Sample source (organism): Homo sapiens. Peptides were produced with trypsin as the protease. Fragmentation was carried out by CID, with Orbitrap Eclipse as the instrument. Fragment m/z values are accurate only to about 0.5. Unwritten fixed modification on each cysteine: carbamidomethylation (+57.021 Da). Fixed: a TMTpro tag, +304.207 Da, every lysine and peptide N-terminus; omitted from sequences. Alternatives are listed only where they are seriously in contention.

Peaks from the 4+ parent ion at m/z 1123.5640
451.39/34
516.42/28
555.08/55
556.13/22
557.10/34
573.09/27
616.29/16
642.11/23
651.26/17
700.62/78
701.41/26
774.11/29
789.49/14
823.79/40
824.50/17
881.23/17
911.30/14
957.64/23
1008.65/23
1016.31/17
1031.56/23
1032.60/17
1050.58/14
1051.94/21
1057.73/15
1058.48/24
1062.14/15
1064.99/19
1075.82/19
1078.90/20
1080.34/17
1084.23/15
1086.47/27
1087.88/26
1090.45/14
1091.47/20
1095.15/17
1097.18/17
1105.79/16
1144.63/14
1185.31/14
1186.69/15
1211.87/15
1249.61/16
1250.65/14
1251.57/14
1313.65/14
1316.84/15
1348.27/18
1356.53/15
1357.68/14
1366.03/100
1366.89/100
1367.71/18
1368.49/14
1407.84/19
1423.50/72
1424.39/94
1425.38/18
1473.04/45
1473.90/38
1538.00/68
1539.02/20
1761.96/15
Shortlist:
- QIQDLELSSVEVDPCGDAQ(+0.98)AAAEGAVLGLYEYDDLK	very low
- QIQDLELSSVEVDPCGDAQAAAEGAVLGLYEYDDLK picked at isotope +1	very low
The 1 Da shift has two readings: isotope or deamidation.
Neutral mass: 4490.227 Da
Fragment ions for the leading candidate: y1 (451.39), b4 (789.49), b12^2 (823.79), y5 (957.64), y16^2 (1016.31), b6 (1031.56), b6 M+1 (1032.60), y6 (1086.47), b7 (1144.63), b19-H2O^2 (1186.69), y7 (1249.61), y7 M+1 (1250.65), y23^2 (1366.03), y24^2 (1423.50), y25^2 (1473.04), y26^2 (1538.00)